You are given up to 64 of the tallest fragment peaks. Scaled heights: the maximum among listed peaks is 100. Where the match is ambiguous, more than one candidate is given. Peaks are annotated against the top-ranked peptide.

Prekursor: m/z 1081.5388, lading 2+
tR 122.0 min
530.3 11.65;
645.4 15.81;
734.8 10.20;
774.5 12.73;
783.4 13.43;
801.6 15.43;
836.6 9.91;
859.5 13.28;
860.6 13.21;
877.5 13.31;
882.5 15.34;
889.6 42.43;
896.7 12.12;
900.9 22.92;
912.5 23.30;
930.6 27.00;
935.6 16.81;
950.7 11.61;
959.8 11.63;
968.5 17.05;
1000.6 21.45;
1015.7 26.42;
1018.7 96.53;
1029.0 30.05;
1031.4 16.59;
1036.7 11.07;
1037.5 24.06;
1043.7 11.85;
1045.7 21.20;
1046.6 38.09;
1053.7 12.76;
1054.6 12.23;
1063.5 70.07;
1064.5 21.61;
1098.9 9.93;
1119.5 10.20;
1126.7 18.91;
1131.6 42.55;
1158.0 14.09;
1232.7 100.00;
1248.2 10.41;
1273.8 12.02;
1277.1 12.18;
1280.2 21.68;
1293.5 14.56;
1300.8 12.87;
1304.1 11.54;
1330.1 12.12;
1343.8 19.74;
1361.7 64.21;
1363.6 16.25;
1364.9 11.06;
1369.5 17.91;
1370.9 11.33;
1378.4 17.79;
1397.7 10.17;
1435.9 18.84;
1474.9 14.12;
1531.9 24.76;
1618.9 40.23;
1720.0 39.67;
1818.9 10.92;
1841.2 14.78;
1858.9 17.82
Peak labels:
m/z 530.3: y4
m/z 645.4: y5
m/z 774.5: y6
m/z 801.6: b8
m/z 889.6: y7
m/z 912.5: b9-18
m/z 930.6: b9
m/z 1000.6: y8-18
m/z 1018.7: y8
m/z 1031.4: y18(2+)
m/z 1126.7: b11-18
m/z 1131.6: y9
m/z 1232.7: y10
m/z 1273.8: b12
m/z 1343.8: y11-18
m/z 1361.7: y11
m/z 1474.9: y12
m/z 1531.9: y13
m/z 1618.9: y14
m/z 1720.0: y15
m/z 1818.9: y16
Possible sequences:
* TEIVTSGLETIEDEDLIER (very high)
PTMs: none
Formula: C91H152N22O38
Monoisotopic mass: 2161.0638 Da
Intensity explained: 48%
Backbone bonds with an ion: 14 of 18
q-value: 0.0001
From protein: DNA gyrase subunit A (gyrA, P05653)
Residues: 485-503
Species: Bacillus subtilis
Order not shown by the fragments: E2-I3, L16-R19

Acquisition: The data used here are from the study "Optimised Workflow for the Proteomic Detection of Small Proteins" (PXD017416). This sample is of Bacillus subtilis subsp. subtilis str. 168 origin. Experimental condition: strain: 168 trp+; material: cells; extract: trypsin digest; method: LTQ Orbitrap Elite, CID. Protease: trypsin. How were the ions fragmented? By CID. Fragments were measured at unit resolution, so match them within 0.5 m/z.